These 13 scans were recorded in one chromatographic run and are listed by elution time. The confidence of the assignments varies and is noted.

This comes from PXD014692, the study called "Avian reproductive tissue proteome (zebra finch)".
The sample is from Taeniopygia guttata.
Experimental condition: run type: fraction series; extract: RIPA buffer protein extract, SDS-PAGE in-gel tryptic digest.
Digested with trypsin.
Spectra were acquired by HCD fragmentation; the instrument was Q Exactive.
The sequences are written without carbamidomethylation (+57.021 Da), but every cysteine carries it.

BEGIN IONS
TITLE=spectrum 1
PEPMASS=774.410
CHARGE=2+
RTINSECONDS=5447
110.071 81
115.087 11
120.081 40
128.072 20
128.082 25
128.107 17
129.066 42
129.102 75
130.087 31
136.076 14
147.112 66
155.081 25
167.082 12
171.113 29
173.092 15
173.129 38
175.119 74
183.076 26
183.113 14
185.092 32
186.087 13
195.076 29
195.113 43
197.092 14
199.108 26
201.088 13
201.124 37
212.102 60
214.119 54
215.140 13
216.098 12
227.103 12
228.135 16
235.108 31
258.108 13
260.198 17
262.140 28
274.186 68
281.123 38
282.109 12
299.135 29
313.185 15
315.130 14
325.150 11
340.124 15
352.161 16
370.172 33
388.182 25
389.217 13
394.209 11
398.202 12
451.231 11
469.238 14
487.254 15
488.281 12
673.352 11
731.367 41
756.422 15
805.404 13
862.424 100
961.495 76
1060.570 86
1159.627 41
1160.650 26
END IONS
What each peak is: y1 +R (175.119); y2 +V (274.186); y3 +D (389.217); y7 (805.404); y8 +G (862.424); y9 +V (961.495); y10 +V (1060.570); y11 +V (1159.627); b2 +AG (129.066); b3 +S (216.098); b5 +TA (388.182); b6 +V (487.254); b4-H2O (299.135); b5-H2O (370.172); b6-H2O (469.238)
Suggested sequence: AGSTAVVVGTVTDDVR at M+1 - very strong, 99%
Protein match: Large ribosomal subunit protein uL15/eL18 domain-containing protein (A0A674GE45)
Organism: Taeniopygia guttata

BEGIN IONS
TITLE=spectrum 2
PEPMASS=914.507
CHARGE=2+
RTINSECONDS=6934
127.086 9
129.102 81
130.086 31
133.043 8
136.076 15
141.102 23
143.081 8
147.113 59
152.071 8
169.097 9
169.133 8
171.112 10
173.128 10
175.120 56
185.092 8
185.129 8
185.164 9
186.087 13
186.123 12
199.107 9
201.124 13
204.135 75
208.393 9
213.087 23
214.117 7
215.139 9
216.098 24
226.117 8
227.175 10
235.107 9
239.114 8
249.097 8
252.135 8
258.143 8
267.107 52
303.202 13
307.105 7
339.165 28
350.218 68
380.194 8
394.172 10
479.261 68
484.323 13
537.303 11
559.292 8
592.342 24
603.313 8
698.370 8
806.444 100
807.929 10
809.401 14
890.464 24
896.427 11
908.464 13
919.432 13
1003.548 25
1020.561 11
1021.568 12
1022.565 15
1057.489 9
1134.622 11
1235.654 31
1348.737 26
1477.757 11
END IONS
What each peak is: y1 +K (147.113); y2 +G (204.135); y3 +V (303.202); y5 +SF (537.303); y8 +PTA (806.444); y10 +TI (1020.561); y12 +NT (1235.654); y13 +L (1348.737); y15²⁺ +HE (807.929); b3 +IVH (350.218); b4 +E (479.261); b5 +L (592.342); b9 (1021.568); y1-H2O (129.102); y1-NH3 (130.086); y2-H2O (186.123); b8-H2O (890.464); b9-H2O (1003.548); a2 (185.164); internal-PT-CO (171.112); internal-PT (199.107); internal-TI (215.139); internal-NT (216.098); internal-SF (235.107); internal-HE-CO (239.114); internal-HE-H2O (249.097); internal-HE (267.107); internal-HEL (380.194); internal-PTASFV (603.313); b9+i (1022.565)
Suggested sequence: IVHELNTTIPTASFVGK at M+1 - very strong, 99%
Protein match: Protein MIX23 (MIX23, B5FX56)
Organism: Taeniopygia guttata

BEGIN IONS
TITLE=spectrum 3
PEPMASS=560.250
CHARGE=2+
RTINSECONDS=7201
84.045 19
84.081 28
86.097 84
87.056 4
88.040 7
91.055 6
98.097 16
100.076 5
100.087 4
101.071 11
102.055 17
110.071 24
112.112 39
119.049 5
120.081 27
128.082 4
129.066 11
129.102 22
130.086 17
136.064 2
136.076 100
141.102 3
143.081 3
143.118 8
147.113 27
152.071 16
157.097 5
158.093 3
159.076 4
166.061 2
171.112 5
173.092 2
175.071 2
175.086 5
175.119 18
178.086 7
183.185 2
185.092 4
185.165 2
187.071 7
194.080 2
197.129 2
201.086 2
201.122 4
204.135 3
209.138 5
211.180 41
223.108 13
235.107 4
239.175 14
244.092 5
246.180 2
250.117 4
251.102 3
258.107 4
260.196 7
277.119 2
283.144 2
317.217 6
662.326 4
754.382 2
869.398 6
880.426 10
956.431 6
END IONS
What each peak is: y1 +K (147.113); y2 +L (260.196); y5 +FEW(diox) (754.382); y6 +D (869.398); y7 +S (956.431); b2 +YS (251.102); y1-H2O (129.102); y1-NH3 (130.086); a2 (223.108); imm. E-H2O (84.045); imm. K-NH3 (84.081); imm. L/I (86.097); imm. D (88.040); imm. E (102.055); imm. F (120.081); imm. Y (136.076)
Suggested sequence: YSDFEW(diox)LK - moderate, 65%

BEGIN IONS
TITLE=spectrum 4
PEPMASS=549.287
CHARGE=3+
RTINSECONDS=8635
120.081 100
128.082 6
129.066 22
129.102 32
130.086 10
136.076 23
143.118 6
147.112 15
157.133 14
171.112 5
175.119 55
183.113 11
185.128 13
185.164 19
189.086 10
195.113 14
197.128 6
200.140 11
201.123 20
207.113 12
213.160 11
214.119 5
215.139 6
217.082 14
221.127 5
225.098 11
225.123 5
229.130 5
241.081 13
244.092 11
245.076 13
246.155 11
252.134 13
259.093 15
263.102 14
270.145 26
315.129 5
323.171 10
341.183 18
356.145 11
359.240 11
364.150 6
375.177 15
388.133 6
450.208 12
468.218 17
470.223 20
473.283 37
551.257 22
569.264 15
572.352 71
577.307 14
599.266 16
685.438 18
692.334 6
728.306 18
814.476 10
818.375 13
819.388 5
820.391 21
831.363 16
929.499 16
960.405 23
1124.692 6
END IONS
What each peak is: y1 +R (175.119); y2 +A (246.155); y3 +I (359.240); y4 +N (473.283); y5 +V (572.352); y6 +I (685.438); y7 +E (814.476); y8 +D (929.499); b2 +HS (225.098); b5 +GSV (468.218); b6 +T (569.264); b8 +FD (831.363); b9 +E (960.405); y2-NH3 (229.130); b5-H2O (450.208); b6-H2O (551.257); internal-IA-CO (157.133); internal-VT-H2O (183.113); internal-IA (185.128); internal-IV-CO (185.164); internal-VT (201.123); internal-IV (213.160); internal-VN (214.119); internal-DE-CO (217.082); internal-DE (245.076); internal-FD (263.102); internal-TFD (364.150); imm. F (120.081)
Suggested sequence: HSGSVTFDEIVNIAR at M+1 - very strong, 99%
Protein match: Large ribosomal subunit protein uL11 (RPL12, H0YWU1)
Organism: Taeniopygia guttata

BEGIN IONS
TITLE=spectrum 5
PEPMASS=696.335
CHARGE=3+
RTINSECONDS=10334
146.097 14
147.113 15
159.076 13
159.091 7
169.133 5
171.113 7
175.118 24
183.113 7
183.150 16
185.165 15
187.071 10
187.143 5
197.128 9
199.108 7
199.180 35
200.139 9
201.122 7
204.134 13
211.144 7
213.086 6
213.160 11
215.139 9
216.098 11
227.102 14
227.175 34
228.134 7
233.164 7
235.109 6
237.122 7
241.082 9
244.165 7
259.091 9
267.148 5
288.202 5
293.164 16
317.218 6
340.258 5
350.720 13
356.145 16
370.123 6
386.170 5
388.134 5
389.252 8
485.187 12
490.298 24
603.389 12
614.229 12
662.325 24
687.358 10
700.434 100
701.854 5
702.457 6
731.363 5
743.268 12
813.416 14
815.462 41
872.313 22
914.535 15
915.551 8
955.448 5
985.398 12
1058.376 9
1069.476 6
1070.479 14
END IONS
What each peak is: y1 +R (175.118); y2 +L (288.202); y3 +T (389.252); y4 +T (490.298); y5 +L (603.389); y6 +P (700.434); y6²⁺ (350.720); y7 +D (815.462); y8 +V (914.535); b2 +GE (187.071); b9 (1058.376); a2 (159.076); internal-EPE (356.145); internal-EEE-H2O (370.123); internal-EEE (388.134); internal-EPEE (485.187); internal-PEEEE (614.229); internal-PEEEEE (743.268)
Suggested sequence: GEPEEEEEELVDPLTTLR at M+2 - very strong, 99%

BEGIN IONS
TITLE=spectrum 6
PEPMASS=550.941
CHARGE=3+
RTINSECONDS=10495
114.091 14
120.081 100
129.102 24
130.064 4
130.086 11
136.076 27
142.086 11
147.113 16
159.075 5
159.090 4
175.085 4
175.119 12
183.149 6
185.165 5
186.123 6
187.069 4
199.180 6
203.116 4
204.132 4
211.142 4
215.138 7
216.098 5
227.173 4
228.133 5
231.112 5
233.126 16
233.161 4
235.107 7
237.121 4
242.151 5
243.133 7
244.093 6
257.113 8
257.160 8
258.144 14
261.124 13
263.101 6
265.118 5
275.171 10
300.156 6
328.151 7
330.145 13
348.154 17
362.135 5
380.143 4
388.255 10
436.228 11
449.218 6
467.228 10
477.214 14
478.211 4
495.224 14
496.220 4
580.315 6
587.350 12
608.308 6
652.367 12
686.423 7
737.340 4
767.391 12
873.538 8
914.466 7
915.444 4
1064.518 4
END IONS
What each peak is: y1 +K (147.113); y2 +Q (275.171); y3 +I (388.255); y5 +TY (652.367); y6 +D (767.391); y7 +F (914.466); b2 +PY (261.124); b3 +S (348.154); b4 +F (495.224); b5 +I (608.308); y1-H2O (129.102); y1-NH3 (130.086); y2-H2O (257.160); y2-NH3 (258.144); y7-NH3²⁺ (449.218); b3-H2O (330.145); b4-H2O (477.214); a2 (233.126); a4 (467.228); a5 (580.315); internal-IE-CO (215.138); internal-SF (235.107); internal-IQ (242.151); internal-IE (243.133); internal-FD (263.101); internal-TY (265.118); internal-DTY-H2O (362.135); internal-DTY (380.143); imm. F (120.081); imm. Y (136.076)
Suggested sequence: PYSFIEFDTYIQK - very strong, 99%
Protein match: Vesicle-trafficking protein SEC22b (SEC22B, A0A674G831)
Organism: Taeniopygia guttata

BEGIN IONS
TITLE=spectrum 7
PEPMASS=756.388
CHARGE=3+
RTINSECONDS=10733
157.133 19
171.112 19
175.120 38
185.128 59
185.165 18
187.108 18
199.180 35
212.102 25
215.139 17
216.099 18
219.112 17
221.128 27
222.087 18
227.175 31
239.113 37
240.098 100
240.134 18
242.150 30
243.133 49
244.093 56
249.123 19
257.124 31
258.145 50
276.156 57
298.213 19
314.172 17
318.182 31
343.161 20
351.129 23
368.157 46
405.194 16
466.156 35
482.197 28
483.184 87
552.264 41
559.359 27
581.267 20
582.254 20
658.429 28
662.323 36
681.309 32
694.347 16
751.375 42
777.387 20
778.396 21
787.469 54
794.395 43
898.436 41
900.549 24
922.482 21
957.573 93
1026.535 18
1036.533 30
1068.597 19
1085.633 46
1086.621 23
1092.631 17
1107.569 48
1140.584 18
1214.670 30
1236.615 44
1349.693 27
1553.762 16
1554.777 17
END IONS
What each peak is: y2 +EK (276.156); y3 +E (405.194); y4 +F (552.264); y5 +E (681.309); y6 +I (794.395); y7 +K (922.482); y8 +N (1036.533); y9 +A (1107.569); y10 +E (1236.615); y11 +L (1349.693); y13 +GF (1553.762); y13²⁺ (777.387); b2 +QQ (257.124); y2-H2O (258.145); b2-H2O (239.113); b2-NH3 (240.098); b3-NH3 (368.157); b4-H2O (482.197); b4-NH3 (483.184); b5-H2O (581.267); b5-NH3 (582.254); b6-H2O (694.347); b7-H2O (751.375); b8-H2O (898.436); b10-H2O (1140.584); internal-LG (171.112); internal-LE-CO (215.139); internal-QD-CO (216.099); internal-LE (243.133); internal-QD (244.093); internal-LEA (314.172); internal-LGF (318.182); internal-QDV (343.161); y13+i (1554.777)
Suggested sequence: QQQDVLGFLEANKIEFEEK at M+2 - very strong, 99%
Protein match: SH3 domain-binding glutamic acid-rich-like protein 1 (SH3BGRL, A0A674H4A9)
Organism: Taeniopygia guttata

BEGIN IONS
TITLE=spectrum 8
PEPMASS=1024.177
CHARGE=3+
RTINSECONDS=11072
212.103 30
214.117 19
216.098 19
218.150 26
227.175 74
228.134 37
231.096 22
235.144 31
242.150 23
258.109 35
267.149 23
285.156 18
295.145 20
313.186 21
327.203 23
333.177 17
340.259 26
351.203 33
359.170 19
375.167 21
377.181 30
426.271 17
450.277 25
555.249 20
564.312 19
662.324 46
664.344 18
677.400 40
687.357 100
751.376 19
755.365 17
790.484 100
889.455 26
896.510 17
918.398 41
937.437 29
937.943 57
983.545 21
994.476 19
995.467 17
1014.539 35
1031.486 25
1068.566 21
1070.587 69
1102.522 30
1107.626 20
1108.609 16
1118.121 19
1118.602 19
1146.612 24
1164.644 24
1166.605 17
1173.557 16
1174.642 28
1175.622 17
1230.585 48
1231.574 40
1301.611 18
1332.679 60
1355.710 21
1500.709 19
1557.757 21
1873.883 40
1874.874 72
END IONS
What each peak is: y8 (918.398); y9 +I (1031.486); y10 +A (1102.522); y11 +A (1173.557); y12 +G (1230.585); y13 +A (1301.611); y19 (1873.883); y19²⁺ (937.437); y27²⁺ (1332.679); b3 +EAG (258.109); b8 (755.365); y19²⁺+i (937.943); y19+i (1874.874)
Suggested sequence: EAGFPPGVVN(deam)IIPGYGPTAGAAISSHMDVDK at M+2 - strong, 85%; or EAGFPPGVVNIIPGYGPTAGAAISSHMDVDK at M+3 - very weak, 5%
The 1 Da shift has two readings: isotope or deamidation.
Protein match: aldehyde dehydrogenase (NAD(+)) (ALDH2, A0A674GIA8)
Organism: Taeniopygia guttata

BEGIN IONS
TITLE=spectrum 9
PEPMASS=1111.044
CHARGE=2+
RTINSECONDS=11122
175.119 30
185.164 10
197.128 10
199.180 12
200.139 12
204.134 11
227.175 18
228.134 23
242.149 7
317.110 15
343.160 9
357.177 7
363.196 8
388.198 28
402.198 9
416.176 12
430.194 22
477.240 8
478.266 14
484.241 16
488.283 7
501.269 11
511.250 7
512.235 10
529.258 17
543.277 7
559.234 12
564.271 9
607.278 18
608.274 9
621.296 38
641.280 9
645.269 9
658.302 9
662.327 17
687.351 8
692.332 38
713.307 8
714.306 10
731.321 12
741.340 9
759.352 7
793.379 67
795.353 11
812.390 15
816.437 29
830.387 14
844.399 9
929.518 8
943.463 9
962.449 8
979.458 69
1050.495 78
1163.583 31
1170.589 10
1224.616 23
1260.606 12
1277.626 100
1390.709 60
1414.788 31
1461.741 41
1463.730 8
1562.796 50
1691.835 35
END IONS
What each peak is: y1 +R (175.119); y3 +ST (363.196); y4 +N (477.240); y5 +S (564.271); y6 +G (621.296); y7 +A (692.332); y8 +T (793.379); y9 +W (979.458); y10 +A (1050.495); y11 +L (1163.583); y12 +N (1277.626); y13 +I (1390.709); y14 +A (1461.741); y15 +T (1562.796); y16 +E (1691.835); b4 (416.176); b5 +L (529.258); b6 +E (658.302); b7 +T (759.352); b8 +A (830.387); b9 +I (943.463); b11 +NL (1170.589); y12-NH3 (1260.606); y13-NH3²⁺ (687.351); b5-H2O (511.250); b5-NH3 (512.235); b6-NH3 (641.280); b7-H2O (741.340); b8-H2O (812.390); b12-NH3 (1224.616); a5 (501.269); internal-NL-CO (200.139); internal-NL (228.134); internal-SDN (317.110); internal-DNL (343.160); internal-NLE (357.177); internal-SDNL (430.194)
Suggested sequence: VSDNLETAINLAWTAGSNSTR at M+1 - very strong, 99%
Protein match: Non-selective voltage-gated ion channel VDAC2 (VDAC2, A0A674HLV1)
Organism: Taeniopygia guttata

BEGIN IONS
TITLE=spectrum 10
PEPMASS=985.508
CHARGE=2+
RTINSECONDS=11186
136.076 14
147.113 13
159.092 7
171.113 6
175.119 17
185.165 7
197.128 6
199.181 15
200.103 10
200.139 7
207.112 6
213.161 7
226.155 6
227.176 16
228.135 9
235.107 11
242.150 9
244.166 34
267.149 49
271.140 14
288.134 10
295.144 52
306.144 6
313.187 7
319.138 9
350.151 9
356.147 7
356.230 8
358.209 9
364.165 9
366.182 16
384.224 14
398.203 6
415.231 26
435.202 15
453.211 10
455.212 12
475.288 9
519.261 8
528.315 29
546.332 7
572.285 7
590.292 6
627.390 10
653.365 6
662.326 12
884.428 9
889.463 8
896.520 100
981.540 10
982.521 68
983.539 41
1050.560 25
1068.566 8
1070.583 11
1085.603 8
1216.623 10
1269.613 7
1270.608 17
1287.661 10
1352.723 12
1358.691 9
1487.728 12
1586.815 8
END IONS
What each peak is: y1 +K (147.113); y2 +P (244.166); y3 +N (358.209); y4 +G (415.231); y5 +L (528.315); b2 +FF (295.144); b3 +A (366.182); b4 +S (453.211); y2-H2O (226.155); y4-NH3 (398.203); y16-NH3 (1586.815); b4-H2O (435.202); a2 (267.149); internal-FAS-H2O (288.134); internal-FAS (306.144)
Suggested sequence: FFASFGN(deam)LSSPTALLGNPK at M+1 - moderate, 65%; or FFASFGNLSSPTALLGNPK at M+2 - very weak, 25%
The 1 Da shift has two readings: isotope or deamidation.
Protein match: Hemoglobin subunit beta (B5G112)
Organism: Taeniopygia guttata

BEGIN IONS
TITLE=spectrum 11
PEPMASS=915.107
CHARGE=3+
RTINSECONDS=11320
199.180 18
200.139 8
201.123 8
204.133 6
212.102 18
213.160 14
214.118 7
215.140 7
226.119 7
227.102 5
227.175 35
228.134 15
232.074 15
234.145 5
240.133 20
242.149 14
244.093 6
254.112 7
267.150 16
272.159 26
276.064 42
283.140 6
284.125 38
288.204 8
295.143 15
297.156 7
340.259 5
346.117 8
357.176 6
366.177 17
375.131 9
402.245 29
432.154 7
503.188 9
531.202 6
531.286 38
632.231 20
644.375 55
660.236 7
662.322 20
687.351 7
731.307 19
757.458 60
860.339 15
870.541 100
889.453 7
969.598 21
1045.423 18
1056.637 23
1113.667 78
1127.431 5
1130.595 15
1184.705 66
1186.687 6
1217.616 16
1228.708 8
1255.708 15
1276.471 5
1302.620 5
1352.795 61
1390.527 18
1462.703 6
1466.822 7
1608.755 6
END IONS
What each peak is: y2 +LR (288.204); y3 +N (402.245); y4 +E (531.286); y5 +L (644.375); y6 +L (757.458); y7 +I (870.541); y8 +V (969.598); y9 +S (1056.637); y10 +G (1113.667); y11 +A (1184.705); y13 +PA (1352.795); y14 +N (1466.822); b2 +DC (276.064); b3 +V (375.131); b4 +G (432.154); b5 +A (503.188); b6 +E (632.231); b7 +V (731.307); b8 +E (860.339); b10 +NA (1045.423); b12 +CA (1276.471); b13 +N (1390.527); internal-IL-CO (199.180); internal-NL-CO (200.139); internal-NP (212.102); internal-VI (213.160); internal-IL (227.175); internal-NL (228.134); internal-AC (232.074); internal-PAA (240.133); internal-EN (244.093); internal-ANP (283.140); internal-PAAG (297.156); internal-ILL (340.259); internal-NAC (346.117); internal-LEN (357.176)
Suggested sequence: DCVGAEVENACANPAAGSVILLENLR at M+1 - strong, 90%; or DCVGAEVENACAN(deam)PAAGSVILLENLR - very weak, 5%
The 1 Da shift has two readings: isotope or deamidation.
Protein match: Phosphoglycerate kinase (PGK1, A0A674GTA3)
Organism: Taeniopygia guttata

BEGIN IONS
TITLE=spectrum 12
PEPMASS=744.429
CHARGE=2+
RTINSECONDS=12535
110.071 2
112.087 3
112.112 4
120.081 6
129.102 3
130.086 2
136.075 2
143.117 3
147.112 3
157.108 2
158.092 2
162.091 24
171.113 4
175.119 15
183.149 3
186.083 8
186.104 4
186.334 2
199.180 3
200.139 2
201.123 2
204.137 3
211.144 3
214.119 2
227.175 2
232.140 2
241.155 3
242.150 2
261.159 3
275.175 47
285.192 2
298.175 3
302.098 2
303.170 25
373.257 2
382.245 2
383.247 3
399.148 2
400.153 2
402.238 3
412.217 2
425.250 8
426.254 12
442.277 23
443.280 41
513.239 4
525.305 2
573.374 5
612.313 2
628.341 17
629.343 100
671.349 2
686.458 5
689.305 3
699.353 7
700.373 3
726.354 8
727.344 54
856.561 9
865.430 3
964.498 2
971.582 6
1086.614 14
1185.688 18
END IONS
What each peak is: y1 +R (175.119); y3 +VV (373.257); y5 +SL (573.374); y6 +I (686.458); y8 +GL (856.561); y9 +D (971.582); y10 +D (1086.614); y11 +V (1185.688); b2 +(+26)-IY (303.170); b3 +V (402.238); b6 +DDG (689.305); y1-H2O (157.108); y1-NH3 (158.092); a1 (112.112); a2 (275.175); imm. R-NH3 (112.087); imm. Y (136.075)
Suggested sequence: (+26)-IYVDDGLISLVVR - strong, 85%
Protein match: Pyruvate kinase (PKM, A0A674HRJ9)
Organism: Taeniopygia guttata

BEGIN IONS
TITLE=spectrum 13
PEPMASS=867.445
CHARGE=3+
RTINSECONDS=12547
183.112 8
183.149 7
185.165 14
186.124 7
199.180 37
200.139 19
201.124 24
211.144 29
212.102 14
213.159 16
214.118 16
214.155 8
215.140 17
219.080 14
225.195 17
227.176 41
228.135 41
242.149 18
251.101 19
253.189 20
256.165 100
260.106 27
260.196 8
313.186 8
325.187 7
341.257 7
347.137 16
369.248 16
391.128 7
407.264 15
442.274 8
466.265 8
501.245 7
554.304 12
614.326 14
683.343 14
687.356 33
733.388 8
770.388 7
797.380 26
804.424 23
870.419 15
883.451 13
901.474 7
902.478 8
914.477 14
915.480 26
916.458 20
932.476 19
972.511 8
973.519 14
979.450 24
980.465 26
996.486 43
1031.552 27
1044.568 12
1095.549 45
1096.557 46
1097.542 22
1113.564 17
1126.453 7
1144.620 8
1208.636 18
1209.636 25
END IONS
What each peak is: y2 +LK (260.196); y3 +F (407.264); y4 +M(ox) (554.304); y5 +E (683.343); y6 +N (797.380); y8 +QA (996.486); y9 +V (1095.549); y10 +L (1208.636); b3 +AAI (256.165); b4 +I (369.248); b6 +NM (614.326); b9 +SSL (901.474); b10 +A (972.511); y6-CH4SO (733.388); y7-CH4SO (804.424); y8-CH4SO (932.476); y8-NH3 (979.450); y9-CH4SO (1031.552); b5-NH3 (466.265); b8-H2O (770.388); b12-NH3 (1113.564); a4 (341.257); internal-SMQ (347.137); internal-NEM(ox) (391.128); b9+i (902.478); b10+i (973.519); y9+i (1096.557); y10+i (1209.636)
Suggested sequence: AAIINMSSLAASMQLVQANEM(ox)FLK at M+3 - very strong, 98%
Protein match: C-factor (LOC100224487, A0A674HN58)
Organism: Taeniopygia guttata